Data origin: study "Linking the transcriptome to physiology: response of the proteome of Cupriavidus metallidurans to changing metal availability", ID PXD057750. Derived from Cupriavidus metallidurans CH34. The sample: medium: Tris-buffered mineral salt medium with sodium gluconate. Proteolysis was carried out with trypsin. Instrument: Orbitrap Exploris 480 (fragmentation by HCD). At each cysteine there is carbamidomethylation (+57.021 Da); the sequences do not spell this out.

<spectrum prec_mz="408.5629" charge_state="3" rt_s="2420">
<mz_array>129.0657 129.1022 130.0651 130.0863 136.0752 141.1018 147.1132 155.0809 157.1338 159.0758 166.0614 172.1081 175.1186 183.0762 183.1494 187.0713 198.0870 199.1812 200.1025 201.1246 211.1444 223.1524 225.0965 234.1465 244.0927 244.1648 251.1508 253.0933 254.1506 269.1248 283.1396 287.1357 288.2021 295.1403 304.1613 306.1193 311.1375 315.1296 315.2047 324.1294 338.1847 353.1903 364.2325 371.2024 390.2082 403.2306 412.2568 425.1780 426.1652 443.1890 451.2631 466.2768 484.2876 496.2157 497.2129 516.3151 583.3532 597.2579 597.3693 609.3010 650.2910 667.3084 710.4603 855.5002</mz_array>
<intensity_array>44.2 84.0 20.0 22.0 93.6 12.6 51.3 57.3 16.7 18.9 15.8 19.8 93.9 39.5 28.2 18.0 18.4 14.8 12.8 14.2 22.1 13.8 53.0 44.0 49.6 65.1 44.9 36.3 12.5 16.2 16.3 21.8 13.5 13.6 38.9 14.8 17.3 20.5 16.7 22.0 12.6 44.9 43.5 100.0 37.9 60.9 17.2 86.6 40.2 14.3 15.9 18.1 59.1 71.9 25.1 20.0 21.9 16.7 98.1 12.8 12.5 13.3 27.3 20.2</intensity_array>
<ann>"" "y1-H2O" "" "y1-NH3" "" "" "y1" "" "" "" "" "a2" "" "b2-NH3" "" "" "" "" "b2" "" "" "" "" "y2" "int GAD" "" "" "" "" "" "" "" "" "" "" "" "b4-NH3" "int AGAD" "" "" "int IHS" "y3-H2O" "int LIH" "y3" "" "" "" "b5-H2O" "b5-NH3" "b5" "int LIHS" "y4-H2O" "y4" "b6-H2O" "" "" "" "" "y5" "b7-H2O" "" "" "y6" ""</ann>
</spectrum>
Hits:
1) QAGADAILIHSK 0.99
Molecular formula: C53H90N16O17
Monoisotopic mass: 1222.6670 Da
Intensity explained: 47%
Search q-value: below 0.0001
From protein: phosphoenolpyruvate mutase (pepM, Q1LMD9)
Further peaks fit a co-eluting peptide: ADHPTQKPLEIVER (4+), giving y1 175.1186, b2 187.0713, y2 304.1613, b3 324.1294, y3 403.2306, y4 516.3151, b6 650.2910